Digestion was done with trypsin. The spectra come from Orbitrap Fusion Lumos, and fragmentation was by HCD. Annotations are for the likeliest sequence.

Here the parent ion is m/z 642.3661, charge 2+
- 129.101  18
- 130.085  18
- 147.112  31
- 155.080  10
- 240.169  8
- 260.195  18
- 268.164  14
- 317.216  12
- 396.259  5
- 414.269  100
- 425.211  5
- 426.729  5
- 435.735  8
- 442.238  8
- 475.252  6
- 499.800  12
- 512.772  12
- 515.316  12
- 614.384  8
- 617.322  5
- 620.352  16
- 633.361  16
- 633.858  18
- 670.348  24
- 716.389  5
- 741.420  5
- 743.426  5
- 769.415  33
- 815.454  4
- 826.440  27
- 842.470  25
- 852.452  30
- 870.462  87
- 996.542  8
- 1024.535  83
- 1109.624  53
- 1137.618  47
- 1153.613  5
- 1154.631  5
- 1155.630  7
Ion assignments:
- y1-H2O, 129.101
- y1-NH3, 130.085
- y1, 147.112
- internal PG, 155.080
- y2, 260.195
- internal PGL, 268.164
- y3, 317.216
- y4-H2O, 396.259
- y4, 414.269
- b4-NH3, 425.211
- b8-H2O^2+, 426.729
- b8^2+, 435.735
- b4, 442.238
- b9-H2O^2+, 475.252
- y9^2+, 499.800
- b10^2+, 512.772
- y5, 515.316
- y6, 614.384
- precursor-H2O^2+, 633.361
- precursor-NH3^2+, 633.858
- b6, 670.348
- a7, 741.420
- y7, 743.426
- b7, 769.415
- a8, 842.470
- b8-H2O, 852.452
- b8, 870.462
- a10, 996.542
- b10, 1024.535
- a11, 1109.624
- b11, 1137.618
- y11-NH3, 1153.613
What it could be:
1. LGDRVEVTPGLK 0.99
Modifications: none
Chemical formula: C56H98N16O18
Precursor mass error: -5.3 ppm
Explained intensity: 91%
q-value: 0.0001